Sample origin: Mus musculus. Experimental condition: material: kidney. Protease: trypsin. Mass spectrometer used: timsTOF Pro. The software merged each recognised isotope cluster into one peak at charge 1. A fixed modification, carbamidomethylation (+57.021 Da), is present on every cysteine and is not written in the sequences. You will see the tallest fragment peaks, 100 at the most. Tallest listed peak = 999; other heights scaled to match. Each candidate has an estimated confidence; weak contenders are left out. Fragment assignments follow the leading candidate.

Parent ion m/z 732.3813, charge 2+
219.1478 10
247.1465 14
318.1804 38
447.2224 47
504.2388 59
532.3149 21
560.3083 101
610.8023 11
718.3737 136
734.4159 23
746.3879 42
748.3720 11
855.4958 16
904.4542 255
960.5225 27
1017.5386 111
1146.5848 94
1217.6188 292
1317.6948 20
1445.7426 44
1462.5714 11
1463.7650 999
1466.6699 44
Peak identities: 219.1478 is a2, 247.1465 is b2, 318.1804 is b3, 447.2224 is b4, 504.2388 is y4, 532.3149 is a5, 560.3083 is b5, 718.3737 is y5, 746.3879 is b6, 904.4542 is y6, 960.5225 is b7, 1017.5386 is y7, 1146.5848 is y8, 1217.6188 is y9
Candidate peptides:
1) FVAELWK(+86.04)DVDR	highly likely, 90%
Modified residues: hydroxyisobutyrylation on K7; Monoisotopic mass: 1462.7456 Da; Precursor error: +1.7 ppm; Explained intensity: 51%; Backbone bonds with an ion: 6 of 10; From protein: Myosin-10 (Myh10, Q61879); Protein positions: 614-624; Species: Mus musculus; Neutral mass: 1462.748 Da; Stretches of unproven order: F1-V2, D8-R11